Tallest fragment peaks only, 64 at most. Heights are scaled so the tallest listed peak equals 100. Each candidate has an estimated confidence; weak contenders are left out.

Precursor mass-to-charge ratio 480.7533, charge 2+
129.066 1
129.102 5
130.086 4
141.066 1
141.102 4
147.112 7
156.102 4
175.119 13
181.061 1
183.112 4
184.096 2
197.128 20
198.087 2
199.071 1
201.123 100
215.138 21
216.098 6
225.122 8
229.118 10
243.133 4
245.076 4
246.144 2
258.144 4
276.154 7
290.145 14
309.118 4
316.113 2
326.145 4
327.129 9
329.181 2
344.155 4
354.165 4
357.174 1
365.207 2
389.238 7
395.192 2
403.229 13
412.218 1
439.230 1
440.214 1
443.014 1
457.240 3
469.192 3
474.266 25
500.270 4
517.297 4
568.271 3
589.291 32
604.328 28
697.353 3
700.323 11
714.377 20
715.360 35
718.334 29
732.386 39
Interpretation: DIQSQLEK (confidence 99%)
Modified residues: none | Formula: C40H69N11O16 | Calculated monoisotopic mass: 959.4924 Da | Mass error: -0.3 ppm | Share of listed intensity explained: 60% | Cleavages seen: 6 of 7 | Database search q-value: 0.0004 | Measured neutral mass: 959.492 Da | Residues the ladder does not order: D1-I2
What each peak is: y1-H2O at 129.102, y1-NH3 at 130.086, y1 at 147.112, internal QS-H2O at 198.087, a2 at 201.123, internal LE-CO at 215.138, internal QS at 216.098, internal LE-H2O at 225.122, b2 at 229.118, internal LE at 243.133, y2-H2O at 258.144, y2 at 276.154, internal QSQ-H2O at 326.145, a3 at 329.181, internal QSQ at 344.155, b3 at 357.174, y3 at 389.238, internal IQSQ at 457.240, y4-NH3 at 500.270, y4 at 517.297, y5 at 604.328, y6-H2O at 714.377, y6-NH3 at 715.360, y6 at 732.386

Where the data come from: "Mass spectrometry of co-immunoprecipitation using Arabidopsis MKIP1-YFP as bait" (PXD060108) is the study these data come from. This sample is of Arabidopsis thaliana origin. Conditions of this sample: strain: Col-0; extract: anti-YFP co-immunoprecipitate. The peptides come from proteins digested with trypsin. The experiment used Q Exactive as its mass spectrometer. Processing: isotope clusters collapsed and converted to charge 1; other peaks left as measured.